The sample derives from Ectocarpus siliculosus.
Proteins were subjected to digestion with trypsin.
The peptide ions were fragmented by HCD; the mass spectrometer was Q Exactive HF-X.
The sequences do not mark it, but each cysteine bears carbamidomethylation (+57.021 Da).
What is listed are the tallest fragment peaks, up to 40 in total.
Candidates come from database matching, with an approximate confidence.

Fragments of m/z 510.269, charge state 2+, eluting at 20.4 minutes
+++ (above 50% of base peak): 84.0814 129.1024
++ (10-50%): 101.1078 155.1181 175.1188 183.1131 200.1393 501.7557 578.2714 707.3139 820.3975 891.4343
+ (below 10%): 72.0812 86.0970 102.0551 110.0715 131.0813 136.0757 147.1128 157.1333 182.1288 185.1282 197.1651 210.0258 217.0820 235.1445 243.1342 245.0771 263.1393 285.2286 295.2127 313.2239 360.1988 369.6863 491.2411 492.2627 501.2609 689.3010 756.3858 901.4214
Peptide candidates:
- KAIESMNAR: near certain, 99%
Formula: C41H74N14O14S
Theoretical neutral mass: 1018.5230 Da
Bonds covered: 7 of 8
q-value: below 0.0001
Measured neutral mass: 1018.523 Da
Matched peaks:
  175.1188 y1 +R
  360.1988 y3 +NA
  491.2411 y4 +M
  578.2714 y5 +S
  707.3139 y6 +E
  820.3975 y7 +I
  891.4343 y8 +A
  200.1393 b2 +KA
  313.2239 b3 +I
  689.3010 y6-H2O
  182.1288 b2-H2O
  183.1131 b2-NH3
  295.2127 b3-H2O
  101.1078 a1
  285.2286 a3
  501.2609 prec-H2O 2+
  501.7557 prec-NH3 2+
  157.1333 AI-CO internal
  185.1282 AI internal
  217.0820 ES internal
  243.1342 IE internal
  84.0814 imm. K-NH3
  86.0970 imm. L/I
  102.0551 imm. E